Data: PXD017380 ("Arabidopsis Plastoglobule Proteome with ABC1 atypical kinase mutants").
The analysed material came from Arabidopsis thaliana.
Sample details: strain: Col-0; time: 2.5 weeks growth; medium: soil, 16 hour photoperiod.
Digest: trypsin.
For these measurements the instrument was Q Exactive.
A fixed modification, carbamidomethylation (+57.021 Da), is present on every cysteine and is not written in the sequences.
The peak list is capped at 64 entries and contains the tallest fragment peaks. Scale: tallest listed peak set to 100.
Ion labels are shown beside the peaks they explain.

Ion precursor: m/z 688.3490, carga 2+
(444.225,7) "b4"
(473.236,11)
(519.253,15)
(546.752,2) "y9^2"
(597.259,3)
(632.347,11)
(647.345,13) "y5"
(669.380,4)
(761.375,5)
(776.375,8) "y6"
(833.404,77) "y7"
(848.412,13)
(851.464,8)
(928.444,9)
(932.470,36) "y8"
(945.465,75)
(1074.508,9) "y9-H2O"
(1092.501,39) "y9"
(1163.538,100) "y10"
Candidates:
- VIACVGETLEER, near certain, 99%
PTMs: only the fixed ones | Formula: C57H98N16O21S | Precursor mass error: +1.5 ppm | Explained intensity: 65% | Bond coverage: 6 of 11 | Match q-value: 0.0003 | From protein: Triosephosphate isomerase, cytosolic (CTIMC, P48491) | Taxon: Arabidopsis thaliana | Stretches of unproven order: V1-I2, T8-R12